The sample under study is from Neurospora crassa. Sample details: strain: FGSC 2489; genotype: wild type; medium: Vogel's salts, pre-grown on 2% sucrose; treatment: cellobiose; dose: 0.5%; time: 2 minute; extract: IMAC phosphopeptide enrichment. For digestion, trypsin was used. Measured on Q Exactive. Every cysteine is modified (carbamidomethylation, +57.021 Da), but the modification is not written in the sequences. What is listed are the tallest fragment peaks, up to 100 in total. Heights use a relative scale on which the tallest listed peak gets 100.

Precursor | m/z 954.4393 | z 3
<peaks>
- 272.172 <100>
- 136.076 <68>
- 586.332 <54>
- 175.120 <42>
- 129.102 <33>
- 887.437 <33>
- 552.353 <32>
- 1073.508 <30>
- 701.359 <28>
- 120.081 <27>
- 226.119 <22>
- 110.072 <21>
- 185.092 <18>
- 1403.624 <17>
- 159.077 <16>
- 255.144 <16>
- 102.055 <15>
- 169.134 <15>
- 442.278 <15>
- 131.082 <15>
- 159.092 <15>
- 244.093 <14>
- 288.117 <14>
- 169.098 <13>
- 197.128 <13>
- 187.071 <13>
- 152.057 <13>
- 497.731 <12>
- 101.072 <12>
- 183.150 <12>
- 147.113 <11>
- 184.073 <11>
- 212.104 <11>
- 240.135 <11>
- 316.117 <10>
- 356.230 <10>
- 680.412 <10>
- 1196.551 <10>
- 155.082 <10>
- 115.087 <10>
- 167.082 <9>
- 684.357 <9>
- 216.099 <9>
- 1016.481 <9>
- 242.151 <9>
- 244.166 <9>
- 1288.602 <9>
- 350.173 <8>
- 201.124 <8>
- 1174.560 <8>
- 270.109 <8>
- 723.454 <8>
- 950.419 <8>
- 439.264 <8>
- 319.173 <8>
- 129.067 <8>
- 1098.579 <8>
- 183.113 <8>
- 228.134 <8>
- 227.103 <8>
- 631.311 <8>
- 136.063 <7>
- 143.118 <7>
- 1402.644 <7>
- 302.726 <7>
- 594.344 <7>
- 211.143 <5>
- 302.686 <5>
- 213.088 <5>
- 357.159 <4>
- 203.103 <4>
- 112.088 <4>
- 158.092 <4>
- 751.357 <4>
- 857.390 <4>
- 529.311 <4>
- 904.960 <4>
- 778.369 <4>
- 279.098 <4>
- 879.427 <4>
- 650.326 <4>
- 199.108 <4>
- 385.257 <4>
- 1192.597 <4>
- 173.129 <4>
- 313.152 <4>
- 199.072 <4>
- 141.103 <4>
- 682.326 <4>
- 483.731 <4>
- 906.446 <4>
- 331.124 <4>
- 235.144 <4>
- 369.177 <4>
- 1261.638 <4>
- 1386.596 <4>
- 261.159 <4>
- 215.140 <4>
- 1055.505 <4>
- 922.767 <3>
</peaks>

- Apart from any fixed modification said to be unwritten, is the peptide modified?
  Yes. Reportable: phosphorylation on T4.

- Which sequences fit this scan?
  KQVT[+79.9663]IGATTTDYVDNTGEWDGSGLPR (good); or KQVTIGAT[+79.9663]TTDYVDNTGEWDGSGLPR (speculative)

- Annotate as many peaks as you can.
  175.120 (y1); 272.172 (y2); 385.257 (y3); 442.278 (y4); 529.311 (y5); 586.332 (y6); 701.359 (y7); 887.437 (y8); 1016.481 (y9); 1073.508 (y10); 1174.560 (y11); 1288.602 (y12); 1403.624 (y13); 356.230 (b3); 650.326 (b5); 879.427 (b8); 1196.551 (b11); 158.092 (y1-NH3); 255.144 (y2-NH3); 1055.505 (y10-H2O); 1386.596 (y13-NH3); 240.135 (b2-NH3); 120.081 (b2-H2O 2+); 439.264 (b4-H3PO4); 552.353 (b5-H3PO4); 680.412 (b7-H3PO4); 1098.579 (b11-H3PO4); 1261.638 (b12-H3PO4); 129.067 (internal-GA); 131.082 (internal-TG-CO); 159.077 (internal-TG); 183.150 (internal-LP-CO); 185.092 (internal-TT-H2O); 187.071 (internal-GE); 203.103 (internal-TT); 211.143 (internal-LP); 216.099 (internal-NT); 228.134 (internal-QV); 242.151 (internal-IGA); 270.109 (internal-TGE-H2O); 279.098 (internal-DY); 288.117 (internal-TGE); 331.124 (internal-DNT); 101.072 (immonium Q); 102.055 (immonium E); 112.088 (immonium R-NH3); 136.076 (immonium Y); 159.092 (immonium W)

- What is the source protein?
  Nitrogen catabolic enzyme regulatory protein (nit-2, P19212), residues 628 to 653.

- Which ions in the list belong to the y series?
  y1, y2, y3, y4, y5, y6, y7, y8, y9, y10, y11, y12 and y13.